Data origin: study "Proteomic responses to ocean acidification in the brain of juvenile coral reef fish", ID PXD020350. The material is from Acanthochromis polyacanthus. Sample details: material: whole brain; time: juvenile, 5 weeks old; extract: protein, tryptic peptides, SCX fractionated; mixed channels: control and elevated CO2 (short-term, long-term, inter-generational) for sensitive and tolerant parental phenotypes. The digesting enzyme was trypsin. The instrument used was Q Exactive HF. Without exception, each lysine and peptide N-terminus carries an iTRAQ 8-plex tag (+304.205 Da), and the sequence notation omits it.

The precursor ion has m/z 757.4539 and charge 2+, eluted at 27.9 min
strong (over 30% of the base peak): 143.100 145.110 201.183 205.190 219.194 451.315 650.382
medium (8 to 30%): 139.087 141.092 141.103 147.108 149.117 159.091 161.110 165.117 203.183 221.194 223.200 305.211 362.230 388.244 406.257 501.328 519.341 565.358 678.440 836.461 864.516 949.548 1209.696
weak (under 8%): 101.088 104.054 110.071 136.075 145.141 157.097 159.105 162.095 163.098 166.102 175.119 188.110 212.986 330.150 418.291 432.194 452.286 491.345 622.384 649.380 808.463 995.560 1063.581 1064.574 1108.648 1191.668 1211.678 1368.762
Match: TLMWINK - 0.99
Mods: only the fixed ones; Molecular formula: C56[13C]14H116N16[15N]2O16S; Monoisotopic mass: 1512.8948 Da; Precursor error: -1.0 ppm; Bond coverage: 6 of 6; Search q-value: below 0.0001; Order not fixed by the main ion series: none
Fragment ions: 104.054 imm. M, 159.091 imm. W, 305.211 intact tag, 406.257 b1, 451.315 y1, 491.345 a2, 501.328 b2-18, 519.341 b2, 565.358 y2, 622.384 a3, 650.382 b3, 678.440 y3, 808.463 a4, 836.461 b4, 864.516 y4, 949.548 b5, 995.560 y5, 1063.581 b6, 1108.648 y6